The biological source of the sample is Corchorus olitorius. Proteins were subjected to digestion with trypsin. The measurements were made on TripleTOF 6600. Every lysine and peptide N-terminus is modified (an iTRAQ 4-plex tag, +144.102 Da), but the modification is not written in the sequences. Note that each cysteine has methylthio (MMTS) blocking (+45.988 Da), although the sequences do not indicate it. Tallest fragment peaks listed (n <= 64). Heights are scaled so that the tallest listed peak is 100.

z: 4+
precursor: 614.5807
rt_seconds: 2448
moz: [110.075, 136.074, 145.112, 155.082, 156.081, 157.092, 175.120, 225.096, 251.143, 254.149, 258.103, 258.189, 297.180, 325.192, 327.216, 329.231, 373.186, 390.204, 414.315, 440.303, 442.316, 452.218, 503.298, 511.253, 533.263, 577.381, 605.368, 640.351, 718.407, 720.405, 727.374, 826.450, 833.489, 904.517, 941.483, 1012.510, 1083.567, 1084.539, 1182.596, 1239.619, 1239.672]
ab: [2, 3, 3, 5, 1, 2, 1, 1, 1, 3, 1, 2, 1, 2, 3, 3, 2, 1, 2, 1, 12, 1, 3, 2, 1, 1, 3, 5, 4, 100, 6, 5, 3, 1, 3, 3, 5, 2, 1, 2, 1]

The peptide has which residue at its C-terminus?
Arginine [R].

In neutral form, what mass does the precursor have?
2454.294 Da, where the mass equals 4 times (m/z − 1.00728).

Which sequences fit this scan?
LALYDIANTPGVAADVSHINTR
Confidence: 0.99

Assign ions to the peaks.
136.074 Y immonium; 155.082 internal PG; 175.120 y1; 225.096 internal SH; 254.149 internal PGV; 258.189 b1; 329.231 b2; 373.186 y3-NH3; 390.204 y3; 414.315 a3; 442.316 b3; 503.298 y4; 511.253 internal PGVAAD; 577.381 a4; 605.368 b4; 640.351 y5; 720.405 b5; 727.374 y6; 826.450 y7; 833.489 b6; 904.517 b7; 941.483 y8; 1012.510 y9; 1083.567 y10

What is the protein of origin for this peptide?
malate dehydrogenase (COLO4_17607, A0A1R3JCA1), residues 475 to 496.

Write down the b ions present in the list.
b1, b2, b3, b4, b5, b6 and b7.

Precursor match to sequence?
Calculated m/z: 614.5820; error: -2.1 ppm.

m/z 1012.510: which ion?
m/z 1012.510 is due to y9, that is, the last 9 residues (ADVSHINTR), charge 1+.